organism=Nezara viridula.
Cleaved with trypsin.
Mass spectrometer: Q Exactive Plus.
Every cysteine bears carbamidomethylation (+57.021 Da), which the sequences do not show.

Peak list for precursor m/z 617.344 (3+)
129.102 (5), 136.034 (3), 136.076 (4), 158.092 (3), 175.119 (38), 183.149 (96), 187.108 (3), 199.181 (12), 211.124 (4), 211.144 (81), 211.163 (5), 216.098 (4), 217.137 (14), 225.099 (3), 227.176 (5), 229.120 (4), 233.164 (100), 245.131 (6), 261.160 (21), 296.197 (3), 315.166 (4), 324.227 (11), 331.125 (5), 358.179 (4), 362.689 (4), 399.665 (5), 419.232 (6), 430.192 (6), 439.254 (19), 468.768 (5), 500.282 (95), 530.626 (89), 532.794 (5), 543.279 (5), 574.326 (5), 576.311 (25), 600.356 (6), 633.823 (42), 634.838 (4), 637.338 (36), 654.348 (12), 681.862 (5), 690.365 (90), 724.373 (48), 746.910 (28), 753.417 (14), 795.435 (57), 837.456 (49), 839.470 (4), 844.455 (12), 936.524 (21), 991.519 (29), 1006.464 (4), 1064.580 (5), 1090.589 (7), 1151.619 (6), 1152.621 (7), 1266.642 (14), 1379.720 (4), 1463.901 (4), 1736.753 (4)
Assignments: 158.09 (y1-NH3); 175.12 (y1); 183.15 (int LP-CO); 199.18 (int LL-CO); 211.14 (int LP); 216.10 (int SQ); 225.10 (int SH); 227.18 (int LL); 229.12 (int LD); 233.16 (a2); 261.16 (b2); 315.17 (int SQV); 324.23 (int LPL); 331.13 (int DSQ); 362.69 (y6++); 419.23 (y7++); 430.19 (int DSQV); 439.25 (int PLLD); 468.77 (y8++); 500.28 (y4); 530.63 (y14+++); 532.79 (y9++); 576.31 (y10++); 633.82 (y11++); 637.34 (y5); 654.35 (int PLLDSQ); 690.37 (y12++); 724.37 (y6); 746.91 (y13++); 795.44 (y14++); 837.46 (y7); 936.52 (y8); 1064.58 (y9); 1151.62 (y10); 1152.62 (y10 isotope); 1266.64 (y11); 1379.72 (y12)
Best candidate: FLPLLDSQVLSHPIDR [firm, 99%]
Calculated mass: 1849.0098 Da | Intensity explained: 87% | Cleavages seen: 12 of 15 | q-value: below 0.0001